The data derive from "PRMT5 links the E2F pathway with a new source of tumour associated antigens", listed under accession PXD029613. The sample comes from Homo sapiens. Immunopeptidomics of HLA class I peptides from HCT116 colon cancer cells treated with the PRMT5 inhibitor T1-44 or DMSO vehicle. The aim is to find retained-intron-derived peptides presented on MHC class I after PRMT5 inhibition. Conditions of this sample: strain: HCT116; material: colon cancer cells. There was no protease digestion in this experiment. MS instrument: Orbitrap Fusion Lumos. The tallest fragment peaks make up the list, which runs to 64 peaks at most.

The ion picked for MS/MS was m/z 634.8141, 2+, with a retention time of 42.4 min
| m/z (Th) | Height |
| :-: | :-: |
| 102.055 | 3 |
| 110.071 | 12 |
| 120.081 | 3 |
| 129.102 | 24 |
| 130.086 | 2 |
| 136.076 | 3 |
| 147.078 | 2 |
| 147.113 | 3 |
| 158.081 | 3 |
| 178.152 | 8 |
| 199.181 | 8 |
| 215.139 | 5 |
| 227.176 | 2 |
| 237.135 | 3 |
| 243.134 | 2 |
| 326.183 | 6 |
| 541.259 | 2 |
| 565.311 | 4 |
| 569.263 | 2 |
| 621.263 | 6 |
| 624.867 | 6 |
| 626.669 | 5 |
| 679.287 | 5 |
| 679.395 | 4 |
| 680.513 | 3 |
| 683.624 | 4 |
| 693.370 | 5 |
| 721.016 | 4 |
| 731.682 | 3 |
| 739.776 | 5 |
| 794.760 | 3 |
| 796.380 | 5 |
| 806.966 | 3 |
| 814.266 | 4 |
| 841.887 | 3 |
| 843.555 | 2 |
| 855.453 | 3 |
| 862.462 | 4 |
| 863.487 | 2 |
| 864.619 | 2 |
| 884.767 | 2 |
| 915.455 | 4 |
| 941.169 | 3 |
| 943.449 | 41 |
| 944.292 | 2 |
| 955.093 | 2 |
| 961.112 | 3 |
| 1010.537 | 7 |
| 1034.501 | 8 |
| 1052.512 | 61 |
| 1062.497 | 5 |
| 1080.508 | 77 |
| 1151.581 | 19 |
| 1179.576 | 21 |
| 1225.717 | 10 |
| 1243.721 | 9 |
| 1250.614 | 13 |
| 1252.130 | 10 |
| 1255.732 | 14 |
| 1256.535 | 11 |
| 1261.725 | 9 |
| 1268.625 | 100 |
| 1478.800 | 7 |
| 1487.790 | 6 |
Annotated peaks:
326.183: y3
1010.537: y8
796.380: b6
943.449: b7
1080.508: b8
1179.576: b9
1062.497: b8-H2O
102.055: a1
915.455: a7
1052.512: a8
1151.581: a9
1268.625: precursor
110.071: immonium H
120.081: immonium F
Likeliest peptide: EEIRHMFHVA (99%)
Monoisotopic mass: 1267.6132 Da | Mass error: +0.4 ppm | Matched intensity: 58% | Cleavages seen: 5 of 9 | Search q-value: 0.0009 | From protein: Acetyl-CoA carboxylase 1 (ACACA, Q13085) | Location: 1728-1737 | Observed mass: 1267.614 Da | Residues the ladder does not order: I3-M6